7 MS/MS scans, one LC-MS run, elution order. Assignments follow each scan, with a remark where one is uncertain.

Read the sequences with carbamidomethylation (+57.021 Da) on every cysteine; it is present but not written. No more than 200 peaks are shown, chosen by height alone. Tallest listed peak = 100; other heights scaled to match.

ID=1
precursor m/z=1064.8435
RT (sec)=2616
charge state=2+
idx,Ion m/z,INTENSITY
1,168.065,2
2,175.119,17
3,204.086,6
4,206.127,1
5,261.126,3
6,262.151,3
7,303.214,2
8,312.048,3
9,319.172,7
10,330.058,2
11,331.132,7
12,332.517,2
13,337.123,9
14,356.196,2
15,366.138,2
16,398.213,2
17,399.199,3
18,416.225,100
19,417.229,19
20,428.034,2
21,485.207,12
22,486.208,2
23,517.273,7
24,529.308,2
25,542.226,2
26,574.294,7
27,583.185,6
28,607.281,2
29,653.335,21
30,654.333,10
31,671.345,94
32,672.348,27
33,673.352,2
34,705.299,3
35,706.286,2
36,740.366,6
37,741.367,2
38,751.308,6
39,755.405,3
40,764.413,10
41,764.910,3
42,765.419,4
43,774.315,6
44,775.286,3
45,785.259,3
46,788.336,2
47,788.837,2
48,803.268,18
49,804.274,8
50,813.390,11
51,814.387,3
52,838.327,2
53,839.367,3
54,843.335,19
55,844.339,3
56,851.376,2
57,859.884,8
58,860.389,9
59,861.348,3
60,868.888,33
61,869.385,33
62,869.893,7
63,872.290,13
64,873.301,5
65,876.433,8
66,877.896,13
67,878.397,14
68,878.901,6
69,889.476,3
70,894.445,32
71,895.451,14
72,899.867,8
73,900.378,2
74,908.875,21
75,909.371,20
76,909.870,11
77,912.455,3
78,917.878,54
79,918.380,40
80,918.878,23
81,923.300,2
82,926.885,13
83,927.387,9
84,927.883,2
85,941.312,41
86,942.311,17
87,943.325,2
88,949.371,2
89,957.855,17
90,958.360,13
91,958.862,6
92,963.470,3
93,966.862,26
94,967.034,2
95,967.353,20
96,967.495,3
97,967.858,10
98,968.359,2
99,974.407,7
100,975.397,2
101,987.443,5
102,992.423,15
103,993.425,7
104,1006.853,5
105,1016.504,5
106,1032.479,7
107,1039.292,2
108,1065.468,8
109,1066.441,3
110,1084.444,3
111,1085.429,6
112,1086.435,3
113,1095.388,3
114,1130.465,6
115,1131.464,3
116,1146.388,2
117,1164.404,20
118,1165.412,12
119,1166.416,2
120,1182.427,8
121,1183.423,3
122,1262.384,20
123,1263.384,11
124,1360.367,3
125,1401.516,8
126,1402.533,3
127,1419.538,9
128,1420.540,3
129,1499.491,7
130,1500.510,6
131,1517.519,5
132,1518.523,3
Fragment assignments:
175.119 → y1
262.151 → y2
319.172 → y3
416.225 → y4
517.273 → y5
574.294 → y6
671.345 → y7
992.423 → y10
583.185 → b5
803.268 → b7
398.213 → y4-18
399.199 → y4-17
653.335 → y7-18
740.366 → y8-98
894.445 → y10-98
974.407 → y10-18
975.397 → y10-17
485.207 → b5-98
542.226 → b6-98
705.299 → b7-98
785.259 → b7-18
872.290 → b8-98
1039.292 → b9-98
1360.367 → b12-98
417.229 → y4 isotope
486.208 → b5-98 isotope
654.333 → y7-18 isotope
672.348 → y7 isotope
673.352 → y7 2nd isotope
741.367 → y8-98 isotope
804.274 → b7 isotope
873.301 → b8-98 isotope
895.451 → y10-98 isotope
993.425 → y10 isotope
Likeliest peptide: SGDRS(+79.97)GYS(+79.97)S(+79.97)PGS(+79.97)PGTPGSR - more likely than not, 75% / S(+79.97)GDRSGYS(+79.97)S(+79.97)PGS(+79.97)PGTPGSR - less likely, 15%
The site of the modification is ambiguous.
From protein: Microtubule-associated protein tau (MAPT, P57786)
Location: 209-227
Taxon: Macaca mulatta

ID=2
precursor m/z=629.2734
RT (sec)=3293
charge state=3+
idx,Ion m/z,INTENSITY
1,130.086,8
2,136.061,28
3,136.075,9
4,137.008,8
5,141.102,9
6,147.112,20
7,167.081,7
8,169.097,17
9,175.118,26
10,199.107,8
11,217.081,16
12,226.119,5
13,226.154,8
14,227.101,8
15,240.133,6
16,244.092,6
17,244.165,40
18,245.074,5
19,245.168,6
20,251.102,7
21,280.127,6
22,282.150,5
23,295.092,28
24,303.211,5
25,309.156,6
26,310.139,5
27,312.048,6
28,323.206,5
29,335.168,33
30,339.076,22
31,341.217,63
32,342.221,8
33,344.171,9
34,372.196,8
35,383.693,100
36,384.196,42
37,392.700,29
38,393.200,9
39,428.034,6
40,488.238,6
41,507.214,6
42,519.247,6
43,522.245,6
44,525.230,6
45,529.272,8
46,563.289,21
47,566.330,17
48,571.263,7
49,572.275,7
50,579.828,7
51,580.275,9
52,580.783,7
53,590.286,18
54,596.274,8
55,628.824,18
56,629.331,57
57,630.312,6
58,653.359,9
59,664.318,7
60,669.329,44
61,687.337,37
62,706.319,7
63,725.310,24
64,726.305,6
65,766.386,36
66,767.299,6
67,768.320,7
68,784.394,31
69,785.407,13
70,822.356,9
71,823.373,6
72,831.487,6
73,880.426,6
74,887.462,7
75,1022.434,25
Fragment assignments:
175.118 → y1
519.247 → y5
590.286 → y6
687.337 → y7
344.171 → y7(2+)
784.394 → y8
392.700 → y8(2+)
227.101 → b2
372.196 → y4-18
572.275 → y6-18
669.329 → y7-18
335.168 → y7-18(2+)
766.386 → y8-18
383.693 → y8-18(2+)
280.127 → b3-18
199.107 → a2
141.102 → internal PA-28
169.097 → internal PA
310.139 → internal PPN(+0.98)
384.196 → y8-18(2+) isotope
393.200 → y8(2+) isotope
Likeliest peptide: EPAPPN(+0.98)GS(+79.97)AAEPPAEAGSR - about even, 40% / EPAPPNGS(+79.97)AAEPPAEAGSR via the M+1 peak - about even, 40% / EPAPPNGSAAEPPAEAGS(+79.97)R via the M+1 peak - less likely, 5%

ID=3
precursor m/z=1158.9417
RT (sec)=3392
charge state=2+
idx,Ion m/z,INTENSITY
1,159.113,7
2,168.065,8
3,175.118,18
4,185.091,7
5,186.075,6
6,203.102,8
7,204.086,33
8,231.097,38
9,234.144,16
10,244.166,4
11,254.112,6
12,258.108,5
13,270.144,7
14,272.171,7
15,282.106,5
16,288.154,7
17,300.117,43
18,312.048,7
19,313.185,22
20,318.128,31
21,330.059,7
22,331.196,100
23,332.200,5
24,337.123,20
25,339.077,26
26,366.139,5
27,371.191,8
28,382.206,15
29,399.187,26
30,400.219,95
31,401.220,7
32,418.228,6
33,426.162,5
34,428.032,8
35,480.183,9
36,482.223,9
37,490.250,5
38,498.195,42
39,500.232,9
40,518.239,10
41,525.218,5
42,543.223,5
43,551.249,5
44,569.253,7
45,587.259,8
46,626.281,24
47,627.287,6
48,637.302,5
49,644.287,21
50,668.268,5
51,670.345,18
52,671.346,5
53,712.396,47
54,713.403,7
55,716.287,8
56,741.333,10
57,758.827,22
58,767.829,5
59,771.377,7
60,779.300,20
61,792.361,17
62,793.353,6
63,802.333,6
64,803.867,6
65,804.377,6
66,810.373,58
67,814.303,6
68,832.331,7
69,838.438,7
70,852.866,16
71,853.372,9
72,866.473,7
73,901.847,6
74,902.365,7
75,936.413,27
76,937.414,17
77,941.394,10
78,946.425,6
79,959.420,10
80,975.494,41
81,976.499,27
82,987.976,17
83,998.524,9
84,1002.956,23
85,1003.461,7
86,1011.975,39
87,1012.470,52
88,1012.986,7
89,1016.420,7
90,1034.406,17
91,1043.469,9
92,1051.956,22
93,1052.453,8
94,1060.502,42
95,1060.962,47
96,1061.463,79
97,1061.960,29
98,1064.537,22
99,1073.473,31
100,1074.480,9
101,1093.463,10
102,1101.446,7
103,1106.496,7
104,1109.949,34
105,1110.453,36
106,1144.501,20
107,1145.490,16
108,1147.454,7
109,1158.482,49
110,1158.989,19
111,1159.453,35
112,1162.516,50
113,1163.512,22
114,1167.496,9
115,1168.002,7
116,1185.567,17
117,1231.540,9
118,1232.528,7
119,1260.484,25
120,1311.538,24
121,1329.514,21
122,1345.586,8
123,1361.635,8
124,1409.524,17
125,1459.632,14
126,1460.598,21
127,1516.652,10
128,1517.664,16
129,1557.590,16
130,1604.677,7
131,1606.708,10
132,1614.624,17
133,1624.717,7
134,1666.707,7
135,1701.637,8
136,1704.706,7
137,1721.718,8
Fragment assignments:
234.144 → y2
331.196 → y3
498.195 → y4
810.373 → y7
1260.484 → y11
231.097 → b2
318.128 → b3
518.239 → b5
313.185 → y3-18
400.219 → y4-98
480.183 → y4-18
712.396 → y7-98
792.361 → y7-18
793.353 → y7-17
936.413 → y9-98
1162.516 → y11-98
1329.514 → y12-98
1557.590 → y14-98
779.300 → y14-98(2+)
1614.624 → y15-98
300.117 → b3-18
399.187 → b4-18
500.232 → b5-18
587.259 → b6-18
644.287 → b7-18
741.333 → b8-18
1409.524 → b14-98
203.102 → a2
490.250 → a5
1109.949 → prec-98(2+)
185.091 → internal PS
270.144 → internal SVT-18
288.154 → internal SVT
332.200 → y3 isotope
401.220 → y4-98 isotope
713.403 → y7-98 isotope
937.414 → y9-98 isotope
1110.453 → prec-98(2+) isotope
1163.512 → y11-98 isotope
Likeliest peptide: TESVTSGPMS(+79.97)PEGS(+79.97)PSKS(+79.97)PSK - almost certain, 98%
Mods: phosphorylation on S10, phosphorylation on S14 and phosphorylation on S18
From protein: Adducin 2 (ADD2, F7CGX1)
Location: 684-704
Taxon: Macaca mulatta

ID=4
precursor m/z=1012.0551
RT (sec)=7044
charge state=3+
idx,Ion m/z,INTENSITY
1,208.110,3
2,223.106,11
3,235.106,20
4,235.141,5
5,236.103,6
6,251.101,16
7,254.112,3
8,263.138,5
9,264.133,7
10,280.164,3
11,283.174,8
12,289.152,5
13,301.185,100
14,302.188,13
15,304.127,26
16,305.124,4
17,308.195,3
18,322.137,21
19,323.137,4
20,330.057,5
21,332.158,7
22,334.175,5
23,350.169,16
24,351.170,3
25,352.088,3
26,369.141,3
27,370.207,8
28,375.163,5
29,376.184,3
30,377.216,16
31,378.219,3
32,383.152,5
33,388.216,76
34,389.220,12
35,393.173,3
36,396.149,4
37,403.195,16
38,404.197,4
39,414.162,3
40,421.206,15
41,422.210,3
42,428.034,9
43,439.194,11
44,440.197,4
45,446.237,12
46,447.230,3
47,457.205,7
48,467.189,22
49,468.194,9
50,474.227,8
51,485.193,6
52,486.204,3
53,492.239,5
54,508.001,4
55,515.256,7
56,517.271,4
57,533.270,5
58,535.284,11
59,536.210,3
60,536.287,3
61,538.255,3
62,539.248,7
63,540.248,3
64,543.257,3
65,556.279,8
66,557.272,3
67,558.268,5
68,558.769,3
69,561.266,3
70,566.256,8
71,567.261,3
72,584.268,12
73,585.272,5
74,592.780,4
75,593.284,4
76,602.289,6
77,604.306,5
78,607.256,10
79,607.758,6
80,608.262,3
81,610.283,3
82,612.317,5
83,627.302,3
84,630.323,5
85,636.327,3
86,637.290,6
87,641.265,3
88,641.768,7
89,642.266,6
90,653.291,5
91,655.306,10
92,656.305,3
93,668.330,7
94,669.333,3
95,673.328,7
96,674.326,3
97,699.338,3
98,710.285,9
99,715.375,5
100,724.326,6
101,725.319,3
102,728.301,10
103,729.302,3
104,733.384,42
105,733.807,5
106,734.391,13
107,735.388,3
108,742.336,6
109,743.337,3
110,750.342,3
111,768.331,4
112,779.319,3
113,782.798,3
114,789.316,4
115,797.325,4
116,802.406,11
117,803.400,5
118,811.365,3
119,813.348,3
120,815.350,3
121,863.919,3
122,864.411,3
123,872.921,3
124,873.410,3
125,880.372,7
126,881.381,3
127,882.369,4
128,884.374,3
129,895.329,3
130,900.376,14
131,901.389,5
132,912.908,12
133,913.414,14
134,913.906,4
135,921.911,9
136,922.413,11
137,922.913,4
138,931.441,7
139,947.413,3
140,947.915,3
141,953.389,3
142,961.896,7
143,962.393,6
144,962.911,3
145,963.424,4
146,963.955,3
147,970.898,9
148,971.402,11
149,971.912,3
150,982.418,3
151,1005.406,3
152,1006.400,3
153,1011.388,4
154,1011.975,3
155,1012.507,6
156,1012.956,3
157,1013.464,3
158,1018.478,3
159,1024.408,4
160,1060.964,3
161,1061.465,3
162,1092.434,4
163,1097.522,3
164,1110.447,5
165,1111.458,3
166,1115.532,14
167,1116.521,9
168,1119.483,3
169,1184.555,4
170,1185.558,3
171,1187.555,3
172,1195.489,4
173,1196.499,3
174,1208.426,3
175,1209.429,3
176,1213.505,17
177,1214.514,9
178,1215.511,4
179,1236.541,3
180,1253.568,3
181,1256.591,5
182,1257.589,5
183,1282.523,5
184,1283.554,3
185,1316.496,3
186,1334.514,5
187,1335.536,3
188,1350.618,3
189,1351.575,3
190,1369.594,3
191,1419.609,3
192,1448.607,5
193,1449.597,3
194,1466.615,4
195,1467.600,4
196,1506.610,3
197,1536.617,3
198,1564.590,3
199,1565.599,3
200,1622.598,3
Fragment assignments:
301.185 → y3
388.216 → y4
535.284 → y5
636.327 → y6
733.384 → y7
900.376 → y8
1213.505 → y11
607.256 → y11(2+)
1564.590 → y14
782.798 → y14(2+)
235.106 → b2
322.137 → b3
584.268 → b5
655.306 → b6
742.336 → b7
283.174 → y3-18
370.207 → y4-18
517.271 → y5-18
715.375 → y7-18
802.406 → y8-98
882.369 → y8-18
931.441 → y9-98
1018.478 → y10-98
1115.532 → y11-98
1195.489 → y11-18
558.268 → y11-98(2+)
1282.523 → y12-98
641.768 → y12-98(2+)
1466.615 → y14-98
733.807 → y14-98(2+)
970.898 → y18-18(2+)
304.127 → b3-18
467.189 → b4-18
566.256 → b5-18
637.290 → b6-18
724.326 → b7-18
223.106 → internal YS-28
235.141 → internal YV-28
251.101 → internal YS
263.138 → internal YV
308.195 → internal PPL
332.158 → internal FSP
334.175 → internal YVA
350.169 → internal SYV
352.088 → internal PSS(+79.97)
414.162 → internal YSY
421.206 → internal SYVA
302.188 → y3 isotope
323.137 → b3 isotope
351.170 → internal SYV isotope
389.220 → y4 isotope
422.210 → internal SYVA isotope
468.194 → b4-18 isotope
536.287 → y5 isotope
558.769 → y11-98(2+) isotope
567.261 → b5-18 isotope
585.272 → b5 isotope
607.758 → y11(2+) isotope
608.262 → y11(2+) 2nd isotope
642.266 → y12-98(2+) isotope
656.305 → b6 isotope
734.391 → y7 isotope
743.337 → b7 isotope
971.402 → y18-18(2+) isotope
971.912 → y18-18(2+) 2nd isotope
1196.499 → y11-18 isotope
1214.514 → y11 isotope
1215.511 → y11 2nd isotope
1565.599 → y14 isotope
Likeliest peptide: AYSYVASS(+79.97)S(+79.97)PPLSPSS(+79.97)PSES(+79.97)PTFSPGK - more likely than not, 65% / AYSYVASSS(+79.97)PPLS(+79.97)PS(+79.97)SPSES(+79.97)PTFSPGK - less likely, 25%
The site of the modification is ambiguous.

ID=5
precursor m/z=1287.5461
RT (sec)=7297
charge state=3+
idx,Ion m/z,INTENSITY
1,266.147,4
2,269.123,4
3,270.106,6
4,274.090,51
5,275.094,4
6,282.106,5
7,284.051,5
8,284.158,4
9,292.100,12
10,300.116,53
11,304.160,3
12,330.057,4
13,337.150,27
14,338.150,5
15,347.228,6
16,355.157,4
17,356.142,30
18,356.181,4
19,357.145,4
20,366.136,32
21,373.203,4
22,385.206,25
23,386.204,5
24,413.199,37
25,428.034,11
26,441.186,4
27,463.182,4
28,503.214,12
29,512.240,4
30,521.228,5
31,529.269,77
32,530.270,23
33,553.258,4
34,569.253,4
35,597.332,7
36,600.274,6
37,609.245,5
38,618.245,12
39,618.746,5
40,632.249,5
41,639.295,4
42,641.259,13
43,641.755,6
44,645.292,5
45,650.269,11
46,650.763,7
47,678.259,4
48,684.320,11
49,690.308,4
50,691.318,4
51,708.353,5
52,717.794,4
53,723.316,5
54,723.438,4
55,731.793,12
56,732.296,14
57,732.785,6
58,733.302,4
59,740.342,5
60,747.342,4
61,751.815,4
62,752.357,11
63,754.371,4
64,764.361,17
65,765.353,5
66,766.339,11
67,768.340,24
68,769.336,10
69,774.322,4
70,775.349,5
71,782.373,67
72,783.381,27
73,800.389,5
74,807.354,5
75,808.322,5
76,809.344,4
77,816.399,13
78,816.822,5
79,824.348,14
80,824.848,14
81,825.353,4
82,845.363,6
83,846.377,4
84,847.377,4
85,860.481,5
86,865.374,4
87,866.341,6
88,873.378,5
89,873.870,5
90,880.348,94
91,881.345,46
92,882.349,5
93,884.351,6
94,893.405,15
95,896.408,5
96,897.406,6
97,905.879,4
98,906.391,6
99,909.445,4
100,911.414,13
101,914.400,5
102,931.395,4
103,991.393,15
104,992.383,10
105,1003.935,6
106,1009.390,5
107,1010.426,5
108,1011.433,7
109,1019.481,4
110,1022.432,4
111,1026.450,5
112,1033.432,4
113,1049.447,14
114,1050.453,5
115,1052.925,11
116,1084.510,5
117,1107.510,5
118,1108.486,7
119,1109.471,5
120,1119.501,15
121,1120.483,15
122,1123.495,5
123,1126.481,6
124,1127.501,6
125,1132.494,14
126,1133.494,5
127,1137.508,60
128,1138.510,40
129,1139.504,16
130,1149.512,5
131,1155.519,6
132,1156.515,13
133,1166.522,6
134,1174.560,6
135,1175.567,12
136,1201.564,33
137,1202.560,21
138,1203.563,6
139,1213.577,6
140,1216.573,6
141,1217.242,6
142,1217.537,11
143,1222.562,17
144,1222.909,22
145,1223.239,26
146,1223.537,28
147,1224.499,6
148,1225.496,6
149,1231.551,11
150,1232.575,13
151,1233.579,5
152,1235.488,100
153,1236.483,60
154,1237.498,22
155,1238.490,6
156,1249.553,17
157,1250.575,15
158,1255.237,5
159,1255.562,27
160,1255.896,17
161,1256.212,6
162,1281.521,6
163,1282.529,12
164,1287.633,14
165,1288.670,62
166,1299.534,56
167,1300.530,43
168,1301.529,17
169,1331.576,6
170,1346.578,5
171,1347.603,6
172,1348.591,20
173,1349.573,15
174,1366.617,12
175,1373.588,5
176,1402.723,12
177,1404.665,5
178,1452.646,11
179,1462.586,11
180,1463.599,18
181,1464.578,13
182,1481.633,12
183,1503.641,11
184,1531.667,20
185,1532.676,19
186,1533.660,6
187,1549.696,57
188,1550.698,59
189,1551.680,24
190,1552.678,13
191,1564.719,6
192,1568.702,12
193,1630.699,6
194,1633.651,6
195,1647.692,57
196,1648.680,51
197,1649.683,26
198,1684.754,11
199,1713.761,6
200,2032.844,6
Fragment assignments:
304.160 → y2
529.269 → y4
880.348 → y7
1009.390 → y8
1235.488 → y10
618.245 → y10(2+)
1348.591 → y11
1463.599 → y12
732.296 → y12(2+)
1647.692 → y14
824.348 → y14(2+)
905.879 → y15(2+)
355.157 → b3
884.351 → b8
1299.534 → b12
1462.586 → b13
512.240 → y4-17
678.259 → y5-18
782.373 → y7-98
911.414 → y8-98
991.393 → y8-18
992.383 → y8-17
1137.508 → y10-98
569.253 → y10-98(2+)
609.245 → y10-18(2+)
1250.575 → y11-98
1331.576 → y11-17
1452.646 → y13-98
1549.696 → y14-98
775.349 → y14-98(2+)
337.150 → b3-18
521.228 → b5-98
866.341 → b8-18
1224.499 → b11-18
1225.496 → b11-17
1201.564 → b12-98
1633.651 → b15-17
2032.844 → b19-17
1281.521 → prec-17(3+)
266.147 → internal PPA
282.106 → internal PSD-18
300.116 → internal PSD
356.142 → internal PEE
373.203 → internal STLA
413.199 → internal PSDL
463.182 → internal YPSD
639.295 → internal PSDLPE
338.150 → b3-18 isotope
357.145 → internal PEE isotope
530.270 → y4 isotope
618.746 → y10(2+) isotope
783.381 → y7-98 isotope
824.848 → y14(2+) isotope
825.353 → y14(2+) 2nd isotope
881.345 → y7 isotope
882.349 → y7 2nd isotope
1138.510 → y10-98 isotope
1139.504 → y10-98 2nd isotope
1202.560 → b12-98 isotope
1203.563 → b12-98 2nd isotope
1236.483 → y10 isotope
1300.530 → b12 isotope
1301.529 → b12 2nd isotope
1550.698 → y14-98 isotope
Likeliest peptide: EPQPS(+79.97)PPAQETGYSTLAQSYPSDLPEEPSS(+79.97)PQER via the M+1 peak - more likely than not, 75% / EPQPS(+79.97)PPAQETGYSTLAQSYPSDLPEEPS(+79.97)SPQER via the M+1 peak - less likely, 15%
The site of the modification is ambiguous.

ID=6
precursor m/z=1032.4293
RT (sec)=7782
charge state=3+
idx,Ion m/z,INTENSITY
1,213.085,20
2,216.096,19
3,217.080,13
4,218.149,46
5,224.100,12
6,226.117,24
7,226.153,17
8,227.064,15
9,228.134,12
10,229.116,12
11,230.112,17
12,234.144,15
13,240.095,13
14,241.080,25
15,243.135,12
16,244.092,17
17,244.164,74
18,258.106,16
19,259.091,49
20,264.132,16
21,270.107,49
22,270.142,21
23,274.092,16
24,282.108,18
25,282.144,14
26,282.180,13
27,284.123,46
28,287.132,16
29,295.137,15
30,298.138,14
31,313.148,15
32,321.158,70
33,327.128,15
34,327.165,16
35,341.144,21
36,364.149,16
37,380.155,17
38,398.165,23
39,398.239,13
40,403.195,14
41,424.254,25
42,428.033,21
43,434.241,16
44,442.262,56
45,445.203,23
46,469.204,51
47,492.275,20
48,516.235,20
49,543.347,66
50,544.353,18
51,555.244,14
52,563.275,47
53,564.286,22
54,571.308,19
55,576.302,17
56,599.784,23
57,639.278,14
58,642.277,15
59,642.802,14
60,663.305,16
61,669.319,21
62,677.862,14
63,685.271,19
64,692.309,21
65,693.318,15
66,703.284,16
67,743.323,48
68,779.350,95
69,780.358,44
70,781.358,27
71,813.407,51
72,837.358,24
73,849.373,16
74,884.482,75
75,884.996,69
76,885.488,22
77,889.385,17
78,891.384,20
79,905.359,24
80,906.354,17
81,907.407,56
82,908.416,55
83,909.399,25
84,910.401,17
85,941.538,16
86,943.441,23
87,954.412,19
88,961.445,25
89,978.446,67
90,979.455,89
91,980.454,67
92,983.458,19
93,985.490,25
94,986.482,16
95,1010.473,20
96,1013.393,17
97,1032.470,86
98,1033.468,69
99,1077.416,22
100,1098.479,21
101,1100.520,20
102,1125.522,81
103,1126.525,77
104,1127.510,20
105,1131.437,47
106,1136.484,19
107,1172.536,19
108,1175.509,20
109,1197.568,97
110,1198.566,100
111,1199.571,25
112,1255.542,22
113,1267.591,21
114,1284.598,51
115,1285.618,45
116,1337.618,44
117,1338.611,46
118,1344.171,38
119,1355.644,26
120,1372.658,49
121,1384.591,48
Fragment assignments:
244.164 → y2
442.262 → y4
571.308 → y5
813.407 → y7
985.490 → y9
1100.520 → y10
1197.568 → y11
1284.598 → y12
642.802 → y12(2+)
1355.644 → y13
226.153 → y2-18
424.254 → y4-18
1267.591 → y12-17
1337.618 → y13-18
1338.611 → y13-17
669.319 → y13-18(2+)
270.142 → b3-98
1077.416 → b10-98
287.132 → internal TAN
380.155 → internal VLS(+79.97)
469.204 → internal NQEP
1198.566 → y11 isotope
1199.571 → y11 2nd isotope
Likeliest peptide: SLS(+79.97)PDDAES(+79.97)LSVLS(+79.97)VASPDTANQEPTPK - less likely, 30% / SLS(+79.97)PDDAES(+79.97)LS(+79.97)VLSVASPDTANQEPTPK - less likely, 20% / SLS(+79.97)PDDAESLS(+79.97)VLS(+79.97)VASPDTANQEPTPK - less likely, 10% / S(+79.97)LSPDDAES(+79.97)LSVLS(+79.97)VASPDTANQEPTPK - less likely, 5%
The site of the modification is ambiguous.

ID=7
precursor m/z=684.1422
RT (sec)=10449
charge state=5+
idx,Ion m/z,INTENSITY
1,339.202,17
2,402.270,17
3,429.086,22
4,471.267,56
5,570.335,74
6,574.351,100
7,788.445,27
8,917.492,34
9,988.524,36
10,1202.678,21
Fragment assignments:
402.270 → y4
574.351 → y6
788.445 → y8
917.492 → y9
988.524 → y10
1202.678 → y12
471.267 → b4
570.335 → b5
339.202 → internal PQL
Likeliest peptide: RLSNVS(+79.97)SSGSINLLES(+79.97)PQLATLAEDVTAALAK via the M+1 peak - less likely, 15% / RLSNVSSSGS(+79.97)INLLES(+79.97)PQLATLAEDVTAALAK via the M+1 peak - less likely, 15% / RLSNVSSS(+79.97)GSINLLES(+79.97)PQLATLAEDVTAALAK via the M+1 peak - less likely, 15% / RLSNVSS(+79.97)SGSINLLES(+79.97)PQLATLAEDVTAALAK via the M+1 peak - less likely, 15%
The site of the modification is ambiguous.

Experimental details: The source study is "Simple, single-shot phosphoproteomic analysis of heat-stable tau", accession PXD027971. Species listed for the study: Macaca mulatta and Rattus norvegicus. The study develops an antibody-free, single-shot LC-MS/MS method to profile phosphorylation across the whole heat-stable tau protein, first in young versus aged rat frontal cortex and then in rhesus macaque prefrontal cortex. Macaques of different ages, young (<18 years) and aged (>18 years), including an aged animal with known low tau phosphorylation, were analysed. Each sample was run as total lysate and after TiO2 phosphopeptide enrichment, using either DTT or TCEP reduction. Conditions of this sample: material: dorsolateral prefrontal cortex; time: 25.3 years of age; age group: aged; extract: heat-stable fraction, TiO2 phosphopeptide enrichment. Proteolysis was carried out with trypsin. Recorded on Q Exactive.